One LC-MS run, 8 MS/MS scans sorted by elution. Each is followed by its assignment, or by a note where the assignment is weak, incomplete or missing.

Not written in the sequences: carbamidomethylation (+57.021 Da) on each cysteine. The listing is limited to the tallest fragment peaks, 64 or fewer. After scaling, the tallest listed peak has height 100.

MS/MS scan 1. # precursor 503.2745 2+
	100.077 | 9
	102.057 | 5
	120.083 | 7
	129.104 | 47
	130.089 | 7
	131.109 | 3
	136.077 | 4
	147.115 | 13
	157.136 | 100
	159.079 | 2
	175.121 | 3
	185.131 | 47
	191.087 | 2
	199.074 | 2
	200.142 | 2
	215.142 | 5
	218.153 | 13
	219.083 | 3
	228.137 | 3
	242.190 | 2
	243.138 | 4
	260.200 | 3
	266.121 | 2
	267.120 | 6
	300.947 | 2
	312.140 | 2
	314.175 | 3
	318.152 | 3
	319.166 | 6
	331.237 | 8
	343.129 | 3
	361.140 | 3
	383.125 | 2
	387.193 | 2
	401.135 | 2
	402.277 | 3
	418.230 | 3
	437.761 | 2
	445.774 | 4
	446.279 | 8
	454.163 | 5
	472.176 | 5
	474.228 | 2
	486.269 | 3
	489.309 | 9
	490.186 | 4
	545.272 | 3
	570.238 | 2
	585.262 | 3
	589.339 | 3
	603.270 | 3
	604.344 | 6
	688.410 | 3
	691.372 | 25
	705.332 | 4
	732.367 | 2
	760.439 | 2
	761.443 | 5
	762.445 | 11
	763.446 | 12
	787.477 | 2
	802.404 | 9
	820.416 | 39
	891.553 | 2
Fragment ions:
147.115: y1 +K
218.153: y2 +A
331.237: y3 +L
402.277: y4 +A
489.309: y5 +S
604.344: y6 +D
691.372: y7 +S
820.416: y8 +E
185.131: b2 +AL
314.175: b3 +E
603.270: b6 +SDS
129.104: y1-H2O
130.089: y1-NH3
200.142: y2-H2O
802.404: y8-H2O
585.262: b6-H2O
157.136: a2
159.079: internal SA
215.142: internal LE-CO
243.138: internal LE
361.140: internal SDSA
387.193: internal DSAL
102.057: Imm-E
Suggested sequence: ALESDSALAK with an M+1 precursor
Assignment confidence: near certain, 99%
Lower-ranked matches: -
Matched intensity: 70% | Cleavages seen: 8 of 9 | Neutral mass: 1004.534 Da (M+1 peak) | Residues the ladder does not order: A1-L2

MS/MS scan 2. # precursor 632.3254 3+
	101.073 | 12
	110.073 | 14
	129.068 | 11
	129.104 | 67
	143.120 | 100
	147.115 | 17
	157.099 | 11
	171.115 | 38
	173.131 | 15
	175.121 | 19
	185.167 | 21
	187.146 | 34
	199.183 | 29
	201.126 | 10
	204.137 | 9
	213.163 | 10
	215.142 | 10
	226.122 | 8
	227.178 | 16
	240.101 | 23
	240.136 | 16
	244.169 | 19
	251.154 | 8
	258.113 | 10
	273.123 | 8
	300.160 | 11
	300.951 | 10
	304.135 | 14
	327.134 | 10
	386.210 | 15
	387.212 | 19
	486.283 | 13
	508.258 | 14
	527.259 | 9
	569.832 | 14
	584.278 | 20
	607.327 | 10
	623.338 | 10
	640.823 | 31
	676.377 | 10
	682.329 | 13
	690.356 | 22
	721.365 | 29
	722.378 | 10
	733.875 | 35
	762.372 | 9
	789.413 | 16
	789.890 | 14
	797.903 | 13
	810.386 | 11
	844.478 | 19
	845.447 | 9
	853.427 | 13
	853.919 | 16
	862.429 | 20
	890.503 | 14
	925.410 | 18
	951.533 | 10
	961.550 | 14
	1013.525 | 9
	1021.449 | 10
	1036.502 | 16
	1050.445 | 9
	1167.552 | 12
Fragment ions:
175.121: y1 +R
682.329: y5
810.386: y6 +Q
925.410: y7 +D
527.259: y8²⁺ +K
1167.552: y9 +N
584.278: y9²⁺
640.823: y10²⁺ +L
690.356: y11²⁺ +V
733.875: y12²⁺ +S
797.903: y13²⁺ +Q
862.429: y14²⁺ +E
171.115: b2 +GI
300.160: b3 +E
853.427: y14-H2O²⁺
853.919: y14-NH3²⁺
951.533: b9-H2O
143.120: a2
101.073: Imm-Q
Suggested sequence: GIEQSVLNKDQSQYER with an M+1 precursor
Assignment confidence: near certain, 99%
Lower-ranked matches: -
Matched intensity: 38% | Cleavages seen: 11 of 15 | Neutral mass: 1893.954 Da (M+1 peak) | Residues the ladder does not order: G1-I2, S12-E15

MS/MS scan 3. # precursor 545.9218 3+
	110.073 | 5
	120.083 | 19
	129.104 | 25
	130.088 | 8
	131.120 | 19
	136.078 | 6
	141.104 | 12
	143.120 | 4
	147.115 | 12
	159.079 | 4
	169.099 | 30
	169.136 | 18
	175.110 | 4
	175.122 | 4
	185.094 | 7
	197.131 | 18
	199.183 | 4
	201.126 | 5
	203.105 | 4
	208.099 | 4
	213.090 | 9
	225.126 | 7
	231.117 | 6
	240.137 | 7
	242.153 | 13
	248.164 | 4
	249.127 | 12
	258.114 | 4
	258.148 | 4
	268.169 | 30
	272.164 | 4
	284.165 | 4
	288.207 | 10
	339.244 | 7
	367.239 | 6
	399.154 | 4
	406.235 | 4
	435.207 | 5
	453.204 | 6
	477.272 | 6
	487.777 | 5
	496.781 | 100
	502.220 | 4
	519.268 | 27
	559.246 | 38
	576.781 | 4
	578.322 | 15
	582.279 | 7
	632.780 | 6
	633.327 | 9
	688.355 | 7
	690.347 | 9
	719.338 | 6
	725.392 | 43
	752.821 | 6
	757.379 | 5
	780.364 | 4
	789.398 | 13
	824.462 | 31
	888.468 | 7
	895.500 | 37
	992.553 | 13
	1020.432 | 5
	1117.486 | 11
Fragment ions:
147.115: y1 +K
435.207: y3 +CQ
582.279: y4 +F
719.338: y5 +H
453.204: y7²⁺ +AD
1020.432: y8 +D
1117.486: y9 +P
559.246: y9²⁺
632.780: y10²⁺ +F
242.153: b2 +LQ
129.104: y1-H2O
130.088: y1-NH3
258.148: y2-NH3
752.821: y12-NH3²⁺
225.126: b2-NH3
399.154: internal PDAD
110.073: Imm-H
120.083: Imm-F
Suggested sequence: LQEFPDADHFCQK with an M+1 precursor
Assignment confidence: near certain, 99%
Lower-ranked matches: -
Matched intensity: 24% | Cleavages seen: 9 of 12 | Neutral mass: 1634.744 Da (M+1 peak) | Residues the ladder does not order: L1-Q2, A7-D8, C11-Q12

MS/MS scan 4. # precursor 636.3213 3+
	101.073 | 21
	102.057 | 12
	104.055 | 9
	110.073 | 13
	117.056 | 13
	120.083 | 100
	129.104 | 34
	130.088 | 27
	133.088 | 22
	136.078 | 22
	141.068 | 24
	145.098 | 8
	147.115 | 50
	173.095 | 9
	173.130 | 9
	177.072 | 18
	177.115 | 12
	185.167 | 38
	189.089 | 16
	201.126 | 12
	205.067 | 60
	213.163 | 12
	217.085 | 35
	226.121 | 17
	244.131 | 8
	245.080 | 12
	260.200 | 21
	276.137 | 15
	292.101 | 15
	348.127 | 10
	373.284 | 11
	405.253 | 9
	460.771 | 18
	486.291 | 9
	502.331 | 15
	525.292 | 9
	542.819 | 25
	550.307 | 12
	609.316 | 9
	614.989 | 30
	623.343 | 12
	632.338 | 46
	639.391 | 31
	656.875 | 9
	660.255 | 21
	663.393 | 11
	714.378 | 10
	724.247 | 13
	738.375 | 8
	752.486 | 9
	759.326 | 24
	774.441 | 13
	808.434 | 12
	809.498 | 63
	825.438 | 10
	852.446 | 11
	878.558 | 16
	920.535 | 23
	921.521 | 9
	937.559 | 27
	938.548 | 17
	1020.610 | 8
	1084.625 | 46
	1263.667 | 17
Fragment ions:
147.115: y1 +K
260.200: y2 +I
373.284: y3 +L
502.331: y4 +E
639.391: y5 +H
809.498: y7 +GI
405.253: y7²⁺
937.559: y8 +Q
1084.625: y9 +F
542.819: y9²⁺
656.875: y11²⁺ +Q(+0.98)V
808.434: y14²⁺ +STD
205.067: b2 +M(+15.99)G
292.101: b3 +S
129.104: y1-H2O
130.088: y1-NH3
920.535: y8-NH3
460.771: y8-NH3²⁺
141.068: b2-CH4SO
660.255: b7-CH4SO
759.326: b14-NH3²⁺
177.072: a2
614.989: p-CH4SO³⁺
189.089: internal ST
217.085: internal TD
245.080: internal DQ(+0.98)
276.137: internal FQ
101.073: Imm-Q
102.057: Imm-E
104.055: Imm-M
110.073: Imm-H
120.083: Imm-F
Suggested sequence: M(+15.99)GSSTDQ(+0.98)VFQGIHELIK
Assignment confidence: near certain, 98%
Lower-ranked matches: -
Matched intensity: 66% | Cleavages seen: 11 of 16 | Neutral mass: 1905.942 Da | Residues the ladder does not order: M1-G2, S4-D6, Q7-V8, G11-I12

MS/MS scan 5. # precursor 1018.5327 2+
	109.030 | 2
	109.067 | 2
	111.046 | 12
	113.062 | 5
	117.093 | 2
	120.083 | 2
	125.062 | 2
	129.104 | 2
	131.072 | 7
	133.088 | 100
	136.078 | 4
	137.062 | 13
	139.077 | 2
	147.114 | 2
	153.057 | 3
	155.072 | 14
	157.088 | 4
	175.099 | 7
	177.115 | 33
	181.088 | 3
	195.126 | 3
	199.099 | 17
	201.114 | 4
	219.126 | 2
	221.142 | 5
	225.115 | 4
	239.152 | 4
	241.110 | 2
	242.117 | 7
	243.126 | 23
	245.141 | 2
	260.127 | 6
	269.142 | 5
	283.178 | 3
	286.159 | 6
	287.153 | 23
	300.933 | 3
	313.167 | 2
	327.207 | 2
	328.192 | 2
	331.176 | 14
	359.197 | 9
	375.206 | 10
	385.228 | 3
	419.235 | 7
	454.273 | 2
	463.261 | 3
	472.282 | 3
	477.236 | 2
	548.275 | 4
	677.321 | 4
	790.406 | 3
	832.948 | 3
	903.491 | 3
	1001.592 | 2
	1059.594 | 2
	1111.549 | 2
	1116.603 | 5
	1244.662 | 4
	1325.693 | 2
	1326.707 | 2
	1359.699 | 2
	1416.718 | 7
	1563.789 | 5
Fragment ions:
147.114: y1 +K
477.236: y4 +NSE
548.275: y5 +A
677.321: y6 +E
790.406: y7 +L
903.491: y8 +L
1059.594: y10 +GV
1116.603: y11 +G
1244.662: y13 +GA
1359.699: y14 +D
1416.718: y15 +G
1563.789: y16 +F
260.127: b3 +STA
359.197: b4 +V
472.282: b5 +L
129.104: y1-H2O
242.117: b3-H2O
454.273: b5-H2O
120.083: Imm-F
Suggested sequence: STAVLFGDGAGGVLLEANSEK with an M+1 precursor
Assignment confidence: near certain, 99%
Lower-ranked matches: -
Matched intensity: 17% | Cleavages seen: 14 of 20 | Neutral mass: 2035.051 Da (M+1 peak) | Residues the ladder does not order: S1-A3, G9-A10, G12-V13, N18-E20

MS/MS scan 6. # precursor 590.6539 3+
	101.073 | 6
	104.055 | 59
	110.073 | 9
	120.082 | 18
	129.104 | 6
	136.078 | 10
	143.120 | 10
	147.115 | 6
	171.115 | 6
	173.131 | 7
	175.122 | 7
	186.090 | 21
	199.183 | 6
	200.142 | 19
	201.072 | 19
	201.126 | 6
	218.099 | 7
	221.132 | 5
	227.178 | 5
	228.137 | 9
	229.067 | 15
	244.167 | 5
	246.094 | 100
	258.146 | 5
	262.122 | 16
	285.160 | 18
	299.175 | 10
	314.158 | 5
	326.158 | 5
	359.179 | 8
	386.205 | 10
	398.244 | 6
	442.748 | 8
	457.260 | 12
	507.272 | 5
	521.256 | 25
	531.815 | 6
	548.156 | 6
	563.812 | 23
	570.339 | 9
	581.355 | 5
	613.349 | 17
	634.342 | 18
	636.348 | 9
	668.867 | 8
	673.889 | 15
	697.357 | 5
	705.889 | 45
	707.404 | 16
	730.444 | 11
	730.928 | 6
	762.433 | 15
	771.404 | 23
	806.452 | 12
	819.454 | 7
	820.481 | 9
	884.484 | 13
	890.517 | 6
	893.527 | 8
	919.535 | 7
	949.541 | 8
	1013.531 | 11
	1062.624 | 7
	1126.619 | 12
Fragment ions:
175.122: y1 +R
521.256: y5
634.342: y6 +I
771.404: y7 +H
386.205: y7²⁺
884.484: y8 +L
442.748: y8²⁺
1013.531: y9 +E
507.272: y9²⁺
1126.619: y10 +L
563.812: y10²⁺
613.349: y11²⁺ +V
705.889: y13²⁺ +GQ
762.433: y14²⁺ +I
819.454: y15²⁺ +N
246.094: b2 +MN
359.179: b3 +I
457.260: y5-CH4SO
570.339: y6-CH4SO
707.404: y7-CH4SO
1062.624: y10-CH4SO
531.815: y10-CH4SO²⁺
668.867: y12-NH3²⁺
673.889: y13-CH4SO²⁺
229.067: b2-NH3
218.099: a2
143.120: internal IG-CO
171.115: internal IG
186.090: internal GQ
200.142: internal NI-CO
228.137: internal NI
285.160: internal NIG
299.175: internal IGQ
398.244: internal IGQV
101.073: Imm-Q
104.055: Imm-M
110.073: Imm-H
Suggested sequence: MNIGQVLELHIGM(+15.99)AAR with an M+1 precursor
Assignment confidence: near certain, 99%
Lower-ranked matches: -
Matched intensity: 74% | Cleavages seen: 11 of 15 | Neutral mass: 1768.940 Da (M+1 peak) | Residues the ladder does not order: G4-Q5, G12-A15

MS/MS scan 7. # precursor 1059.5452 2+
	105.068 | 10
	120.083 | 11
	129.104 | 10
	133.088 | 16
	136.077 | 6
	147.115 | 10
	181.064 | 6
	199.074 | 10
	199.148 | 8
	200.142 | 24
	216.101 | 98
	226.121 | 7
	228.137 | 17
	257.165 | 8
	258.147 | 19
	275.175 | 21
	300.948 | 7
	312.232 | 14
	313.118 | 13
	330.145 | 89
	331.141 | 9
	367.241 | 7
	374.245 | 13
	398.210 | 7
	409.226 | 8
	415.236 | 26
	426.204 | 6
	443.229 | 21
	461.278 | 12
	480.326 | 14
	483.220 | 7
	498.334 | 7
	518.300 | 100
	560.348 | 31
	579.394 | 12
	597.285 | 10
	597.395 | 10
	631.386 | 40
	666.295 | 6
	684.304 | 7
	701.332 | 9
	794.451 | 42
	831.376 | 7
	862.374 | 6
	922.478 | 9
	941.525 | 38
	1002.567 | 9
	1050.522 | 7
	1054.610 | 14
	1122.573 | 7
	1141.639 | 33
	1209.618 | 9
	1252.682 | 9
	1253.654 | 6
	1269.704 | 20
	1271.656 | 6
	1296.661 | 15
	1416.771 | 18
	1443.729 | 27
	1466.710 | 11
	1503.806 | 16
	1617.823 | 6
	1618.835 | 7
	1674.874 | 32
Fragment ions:
147.115: y1 +K
275.175: y2 +Q
374.245: y3 +V
461.278: y4 +S
518.300: y5 +G
631.386: y6 +I
794.451: y7 +Y
941.525: y8 +F
1054.610: y9 +L
1141.639: y10 +S
1269.704: y11 +Q
1416.771: y12 +F
1503.806: y13 +S
1674.874: y15 +GN
216.101: b2 +SQ
330.145: b3 +N
443.229: b4 +I
701.332: b7 +GNS
129.104: y1-H2O
257.165: y2-H2O
258.147: y2-NH3
1252.682: y11-NH3
199.074: b2-NH3
313.118: b3-NH3
426.204: b4-NH3
684.304: b7-NH3
831.376: b8-NH3
415.236: a4
200.142: internal NI-CO
228.137: internal NI
120.083: Imm-F
136.077: Imm-Y
Suggested sequence: SQNIGNSFQSLFYIGSVQK with an M+1 precursor
Assignment confidence: likely, 65%
Lower-ranked matches: SQNIGN(+0.98)SFQSLFYIGSVQK (long shot, 20%)
Neutral mass: 2117.076 Da (M+1 peak)

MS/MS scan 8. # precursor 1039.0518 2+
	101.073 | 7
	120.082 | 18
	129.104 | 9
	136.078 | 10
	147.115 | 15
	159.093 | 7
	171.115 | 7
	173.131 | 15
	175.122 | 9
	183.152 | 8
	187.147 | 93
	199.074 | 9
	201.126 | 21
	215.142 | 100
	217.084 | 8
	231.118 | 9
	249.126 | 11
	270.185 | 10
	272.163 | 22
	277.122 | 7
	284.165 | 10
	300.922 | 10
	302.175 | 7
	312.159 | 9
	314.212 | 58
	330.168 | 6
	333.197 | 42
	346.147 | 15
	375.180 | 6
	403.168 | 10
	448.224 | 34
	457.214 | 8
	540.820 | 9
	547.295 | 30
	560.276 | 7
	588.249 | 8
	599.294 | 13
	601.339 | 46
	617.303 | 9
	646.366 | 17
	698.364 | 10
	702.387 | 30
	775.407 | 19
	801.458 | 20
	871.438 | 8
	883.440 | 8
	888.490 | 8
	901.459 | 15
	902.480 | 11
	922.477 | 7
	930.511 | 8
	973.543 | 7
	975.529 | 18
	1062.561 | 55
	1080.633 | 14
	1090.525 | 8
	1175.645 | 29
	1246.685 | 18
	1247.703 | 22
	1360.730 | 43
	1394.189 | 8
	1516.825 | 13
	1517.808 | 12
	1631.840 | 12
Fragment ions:
147.115: y1 +K
333.197: y2 +W
448.224: y3 +D
547.295: y4 +V
646.366: y5 +V
775.407: y6 +E
888.490: y7 +I
975.529: y8 +S
1062.561: y9 +S
1175.645: y10 +I
1246.685: y11 +A
1360.730: y12 +N
1516.825: y14 +GV
1631.840: y15 +D
215.142: b2 +TI
314.212: b3 +V
560.276: b5 +MD
617.303: b6 +G
901.459: b9 +VNA
129.104: y1-H2O
922.477: y17-H2O²⁺
599.294: b6-H2O
698.364: b7-H2O
883.440: b9-H2O
187.147: a2
173.131: internal IS-CO
201.126: internal IS
231.118: internal VM
272.163: internal AIS
312.159: internal SIE-H2O
330.168: internal SIE
346.147: internal VMD
403.168: internal VMDG
159.093: Imm-W
Suggested sequence: TIVMDGVNAISSIEVVDWK with an M+1 precursor
Assignment confidence: near certain, 99%
Lower-ranked matches: -
Matched intensity: 69% | Cleavages seen: 17 of 18 | Neutral mass: 2076.089 Da (M+1 peak) | Residues the ladder does not order: T1-I2

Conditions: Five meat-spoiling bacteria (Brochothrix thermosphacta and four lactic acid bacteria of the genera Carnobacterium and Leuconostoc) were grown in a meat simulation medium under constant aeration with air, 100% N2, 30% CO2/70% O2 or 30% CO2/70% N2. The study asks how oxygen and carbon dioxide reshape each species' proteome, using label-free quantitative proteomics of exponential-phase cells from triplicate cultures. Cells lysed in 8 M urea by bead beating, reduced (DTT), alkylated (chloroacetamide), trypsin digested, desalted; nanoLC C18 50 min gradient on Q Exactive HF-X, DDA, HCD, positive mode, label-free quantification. Conditions of this sample: material: bacterial cells; medium: meat simulation medium; time: exponential growth phase. Protease: trypsin. Acquired on Q Exactive HF-X with HCD.